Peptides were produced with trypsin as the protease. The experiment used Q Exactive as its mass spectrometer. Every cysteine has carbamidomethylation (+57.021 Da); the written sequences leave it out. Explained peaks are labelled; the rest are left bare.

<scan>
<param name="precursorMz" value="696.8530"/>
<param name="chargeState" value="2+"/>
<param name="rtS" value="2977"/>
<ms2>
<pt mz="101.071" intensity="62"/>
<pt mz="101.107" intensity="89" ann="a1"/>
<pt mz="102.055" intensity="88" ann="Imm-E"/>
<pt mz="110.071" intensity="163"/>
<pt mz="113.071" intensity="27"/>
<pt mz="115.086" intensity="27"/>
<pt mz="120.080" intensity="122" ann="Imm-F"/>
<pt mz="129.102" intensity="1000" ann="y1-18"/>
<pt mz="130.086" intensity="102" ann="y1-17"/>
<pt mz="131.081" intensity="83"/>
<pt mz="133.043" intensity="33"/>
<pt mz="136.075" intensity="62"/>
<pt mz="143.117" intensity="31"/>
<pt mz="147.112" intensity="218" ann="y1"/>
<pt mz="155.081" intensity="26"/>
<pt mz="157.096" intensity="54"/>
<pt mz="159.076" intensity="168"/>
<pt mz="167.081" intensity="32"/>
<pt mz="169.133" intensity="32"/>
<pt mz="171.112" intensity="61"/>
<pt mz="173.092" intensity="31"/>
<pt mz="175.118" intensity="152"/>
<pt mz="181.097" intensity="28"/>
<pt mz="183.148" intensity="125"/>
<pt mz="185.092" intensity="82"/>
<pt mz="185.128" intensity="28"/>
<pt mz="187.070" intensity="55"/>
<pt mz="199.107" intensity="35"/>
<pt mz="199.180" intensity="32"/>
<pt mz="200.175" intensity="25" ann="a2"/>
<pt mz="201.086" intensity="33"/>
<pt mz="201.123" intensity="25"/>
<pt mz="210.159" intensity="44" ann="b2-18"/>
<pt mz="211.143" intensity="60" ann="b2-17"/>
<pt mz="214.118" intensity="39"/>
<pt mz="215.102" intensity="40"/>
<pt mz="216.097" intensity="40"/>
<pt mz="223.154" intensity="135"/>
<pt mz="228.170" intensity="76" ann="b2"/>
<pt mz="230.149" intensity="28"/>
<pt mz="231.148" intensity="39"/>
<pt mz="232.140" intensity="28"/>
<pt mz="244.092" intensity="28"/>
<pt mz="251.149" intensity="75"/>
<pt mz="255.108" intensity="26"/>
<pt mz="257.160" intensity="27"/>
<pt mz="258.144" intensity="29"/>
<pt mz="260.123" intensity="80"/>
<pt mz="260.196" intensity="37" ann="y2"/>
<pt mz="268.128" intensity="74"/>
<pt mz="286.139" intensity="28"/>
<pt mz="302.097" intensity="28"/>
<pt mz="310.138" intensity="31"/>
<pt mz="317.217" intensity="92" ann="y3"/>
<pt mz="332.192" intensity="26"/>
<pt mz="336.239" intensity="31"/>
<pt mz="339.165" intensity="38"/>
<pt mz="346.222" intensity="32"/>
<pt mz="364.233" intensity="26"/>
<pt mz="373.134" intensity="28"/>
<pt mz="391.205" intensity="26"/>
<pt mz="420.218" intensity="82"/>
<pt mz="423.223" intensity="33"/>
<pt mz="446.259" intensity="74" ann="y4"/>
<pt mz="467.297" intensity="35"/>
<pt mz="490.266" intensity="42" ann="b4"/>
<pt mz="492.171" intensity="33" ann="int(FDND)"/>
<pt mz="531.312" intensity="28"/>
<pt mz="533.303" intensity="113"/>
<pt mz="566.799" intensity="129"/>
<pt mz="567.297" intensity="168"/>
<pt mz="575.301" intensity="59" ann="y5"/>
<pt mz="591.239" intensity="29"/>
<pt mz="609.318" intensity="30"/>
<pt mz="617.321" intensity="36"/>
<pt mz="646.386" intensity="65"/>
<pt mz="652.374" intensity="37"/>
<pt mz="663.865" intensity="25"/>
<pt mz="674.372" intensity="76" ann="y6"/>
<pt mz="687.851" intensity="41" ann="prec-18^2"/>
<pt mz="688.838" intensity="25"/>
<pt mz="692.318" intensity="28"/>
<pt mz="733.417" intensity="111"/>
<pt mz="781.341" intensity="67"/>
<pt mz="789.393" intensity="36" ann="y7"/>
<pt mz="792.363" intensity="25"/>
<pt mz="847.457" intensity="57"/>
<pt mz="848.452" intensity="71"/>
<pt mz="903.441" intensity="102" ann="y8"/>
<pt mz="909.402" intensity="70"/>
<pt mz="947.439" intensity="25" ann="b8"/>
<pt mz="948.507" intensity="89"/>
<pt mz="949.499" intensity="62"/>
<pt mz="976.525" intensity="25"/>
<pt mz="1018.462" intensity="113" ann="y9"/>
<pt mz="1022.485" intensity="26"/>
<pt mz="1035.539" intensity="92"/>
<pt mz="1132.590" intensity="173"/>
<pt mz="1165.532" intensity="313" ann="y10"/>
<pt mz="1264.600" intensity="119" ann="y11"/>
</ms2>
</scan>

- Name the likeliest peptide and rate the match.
  KVFDNDVEEGLK
How sure: 0.99
Further peaks fit a co-eluting peptide: SATPSTNSILSTGR, 2+, precursor 696.36. Ions: b2 159.076, y1 175.118, y2 232.140, b3 260.123, y4 420.218, y5 533.303, y6 646.386, y7 733.417, y8 847.457, y9 948.507, y10 1035.539, y11 1132.590